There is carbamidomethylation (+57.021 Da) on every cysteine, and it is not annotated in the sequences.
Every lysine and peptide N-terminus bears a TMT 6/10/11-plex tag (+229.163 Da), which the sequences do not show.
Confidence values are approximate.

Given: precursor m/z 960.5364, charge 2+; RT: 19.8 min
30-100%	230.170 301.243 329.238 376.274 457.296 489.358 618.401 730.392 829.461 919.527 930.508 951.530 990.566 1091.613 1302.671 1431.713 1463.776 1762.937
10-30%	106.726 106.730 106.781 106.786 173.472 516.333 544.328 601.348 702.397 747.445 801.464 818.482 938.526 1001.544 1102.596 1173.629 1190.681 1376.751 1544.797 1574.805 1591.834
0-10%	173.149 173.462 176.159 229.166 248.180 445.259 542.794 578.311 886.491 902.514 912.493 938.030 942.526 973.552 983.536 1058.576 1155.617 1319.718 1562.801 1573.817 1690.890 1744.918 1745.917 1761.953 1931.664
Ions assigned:
  376.274 y(1)
  489.358 y(2)
  618.401 y(3)
  747.445 y(4)
  818.482 y(5)
  919.527 y(6)
  990.566 y(7)
  1091.613 y(8)
  1190.681 y(9)
  1319.718 y(10)
  1376.751 y(11)
  1463.776 y(12)
  1591.834 y(13)
  329.238 b(1)
  457.296 b(2)
  544.328 b(3)
  601.348 b(4)
  730.392 b(5)
  829.461 b(6)
  930.508 b(7)
  1001.544 b(8)
  1102.596 b(9)
  1173.629 b(10)
  1302.671 b(11)
  1431.713 b(12)
  1544.797 b(13)
  1573.817 y(13)-H2O
  1574.805 y(13)-NH3
  912.493 b(7)-H2O
  983.536 b(8)-H2O
  1155.617 b(10)-H2O
  301.243 a(1)
  516.333 a(3)
  702.397 a(5)
  801.464 a(6)
  902.514 a(7)
  973.552 a(8)
  951.530 p-H2O++
  230.170 intact tag
Putative peptide: VQSGEVTATAEEIK (firm, 99%)
Modifications: only the fixed ones
Formula: C77[13C]8H144N18[15N]2O29
Theoretical neutral mass: 1919.0617 Da
Intensity explained: 82%
Bond coverage: 13 of 13
Protein: Iron-sulfur cluster biogenesis chaperone, mitochondrial (CTHT_0033740, G0S5V3)
Position in protein: 613-626
Protein's organism: Chaetomium thermophilum
Order not fixed by the main ion series: none

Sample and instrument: The origin of the sample is Thermochaetoides thermophila. Experimental condition: strain: CGMCC 3.17990; material: mycelium; medium: CCM medium; time: 3 days growth; temperature: 30, 50 and 55 °C mixed in one TMT set; fraction: 6. Enzyme used for proteolysis: trypsin. Note that the data were acquired on Q Exactive Plus with HCD fragmentation.